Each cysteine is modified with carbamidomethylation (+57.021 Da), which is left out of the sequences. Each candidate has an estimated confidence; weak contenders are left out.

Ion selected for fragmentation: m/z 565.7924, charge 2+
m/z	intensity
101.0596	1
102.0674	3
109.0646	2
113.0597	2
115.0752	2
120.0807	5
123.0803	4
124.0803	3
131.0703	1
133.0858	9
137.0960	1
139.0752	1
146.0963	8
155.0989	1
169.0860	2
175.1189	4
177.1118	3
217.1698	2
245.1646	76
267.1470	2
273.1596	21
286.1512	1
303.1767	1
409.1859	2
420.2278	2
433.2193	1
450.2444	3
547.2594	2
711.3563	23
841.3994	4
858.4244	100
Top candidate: GKSFFM(ox)KNR
Certainty: favoured
Measured neutral mass: 1129.570 Da
Annotated peaks: Imm-F = 120.0807, y1+ = 175.1189, a3+ = 245.1646, b3+ = 273.1596, b4+ = 420.2278, y4-NH3+ = 547.2594, y5+ = 711.3563, y6-NH3+ = 841.3994, y6+ = 858.4244

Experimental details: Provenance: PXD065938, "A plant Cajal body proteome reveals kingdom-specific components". Species: Nicotiana benthamiana. Formaldehyde-fixed leaves; FANS then FAPS of CoilinA-GFP particles, ultracentrifugation; or TurboID biotin labelling with streptavidin enrichment. SDS-PAGE in-gel digestion, C18 StageTips; nanoLC-MS/MS on Exploris 480 (top20 HCD) or Q Exactive HF (top7). Sample conditions: material: leaf nuclear fractions and isolated Cajal bodies; extract: fluorescence-activated sorted nuclei and particles, crosslink reversed; method: label-free, Orbitrap Exploris 480, top20 HCD; pooled peak list. Cleavage enzyme: trypsin. Peaks come from MaxQuant's processed lists, in which most multiply charged fragments are given as 1+.